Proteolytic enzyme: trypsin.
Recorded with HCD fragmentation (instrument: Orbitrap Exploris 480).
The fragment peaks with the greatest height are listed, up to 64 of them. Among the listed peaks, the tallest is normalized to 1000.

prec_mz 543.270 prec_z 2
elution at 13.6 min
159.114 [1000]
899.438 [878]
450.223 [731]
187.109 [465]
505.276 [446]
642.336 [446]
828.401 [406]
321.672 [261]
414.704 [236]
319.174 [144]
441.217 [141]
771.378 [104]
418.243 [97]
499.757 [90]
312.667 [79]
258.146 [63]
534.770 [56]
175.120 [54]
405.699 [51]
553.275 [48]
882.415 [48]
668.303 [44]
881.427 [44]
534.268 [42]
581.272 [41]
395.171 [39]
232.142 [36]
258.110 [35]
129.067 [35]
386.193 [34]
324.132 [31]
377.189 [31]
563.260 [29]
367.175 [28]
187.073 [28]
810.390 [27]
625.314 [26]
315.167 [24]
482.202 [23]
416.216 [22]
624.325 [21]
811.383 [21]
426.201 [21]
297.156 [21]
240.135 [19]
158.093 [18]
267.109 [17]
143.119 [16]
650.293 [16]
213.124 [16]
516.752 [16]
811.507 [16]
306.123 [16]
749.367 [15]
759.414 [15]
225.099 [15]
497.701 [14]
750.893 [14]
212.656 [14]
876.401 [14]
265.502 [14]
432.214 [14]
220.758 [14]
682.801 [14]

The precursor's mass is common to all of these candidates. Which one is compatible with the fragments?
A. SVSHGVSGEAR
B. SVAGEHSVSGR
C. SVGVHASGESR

B - SVAGEHSVSGR. A count of matched b and y ions gives 6 for A, 19 for B and 5 for C.

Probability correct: 99%
Assigned peaks: {"a2": 159.114, "y9": 899.438, "y9^2": 450.223, "b2": 187.109, "y5": 505.276, "y6": 642.336, "y8": 828.401, "y6^2": 321.672, "y8^2": 414.704, "y3": 319.174, "y9-18^2": 441.217, "y7": 771.378, "y4": 418.243, "y10^2": 499.757, "y6-18^2": 312.667, "b3": 258.146, "parent-18^2 13C": 534.770, "y1": 175.120, "y8-18^2": 405.699, "a6": 553.275, "y9-17": 882.415, "b7": 668.303, "y9-18": 881.427, "parent-18^2": 534.268, "b6": 581.272, "int(AGEH)": 395.171, "y2": 232.142, "int(AGE)": 258.110, "int(AG)": 129.067, "y7^2": 386.193, "int(GEH)": 324.132, "y7-18^2": 377.189, "b6-18": 563.260, "int(GE)": 187.073, "y8-18": 810.390, "y6-17": 625.314, "b4": 315.167, "y6-18": 624.325, "b5-18": 426.201, "b4-18": 297.156, "b3-18": 240.135, "y1-17": 158.093, "int(EH)": 267.109, "b7-18": 650.293, "int(GEH-18)": 306.123, "b8-18": 749.367, "int(HS)": 225.099}